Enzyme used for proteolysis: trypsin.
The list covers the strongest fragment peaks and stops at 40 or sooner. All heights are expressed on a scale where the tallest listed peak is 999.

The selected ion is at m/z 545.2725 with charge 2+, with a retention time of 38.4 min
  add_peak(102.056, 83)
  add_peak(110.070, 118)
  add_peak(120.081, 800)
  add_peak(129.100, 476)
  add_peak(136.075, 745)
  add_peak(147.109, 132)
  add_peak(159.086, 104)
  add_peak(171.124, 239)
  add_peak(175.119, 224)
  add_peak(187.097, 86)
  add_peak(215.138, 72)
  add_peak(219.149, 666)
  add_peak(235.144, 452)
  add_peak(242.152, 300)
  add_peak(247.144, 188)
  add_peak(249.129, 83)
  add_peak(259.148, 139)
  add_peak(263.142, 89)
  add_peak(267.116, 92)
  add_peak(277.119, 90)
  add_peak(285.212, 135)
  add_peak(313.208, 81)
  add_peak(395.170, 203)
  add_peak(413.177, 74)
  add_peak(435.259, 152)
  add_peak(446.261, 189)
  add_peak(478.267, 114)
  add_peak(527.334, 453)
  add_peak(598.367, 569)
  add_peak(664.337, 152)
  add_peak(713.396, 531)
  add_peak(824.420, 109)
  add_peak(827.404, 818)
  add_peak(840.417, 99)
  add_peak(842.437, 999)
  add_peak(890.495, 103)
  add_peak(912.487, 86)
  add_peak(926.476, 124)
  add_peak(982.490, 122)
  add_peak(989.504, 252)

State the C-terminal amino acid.
R, arginine.

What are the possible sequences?
YVYNDIFR, confident, 98%

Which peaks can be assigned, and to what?
120.081 Imm-F | 136.075 Imm-Y | 175.119 y1 | 235.144 a2 | 263.142 b2 | 664.337 y5 | 827.404 y6 | 926.476 y7

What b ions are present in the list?
b2.

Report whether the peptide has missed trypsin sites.
No, none.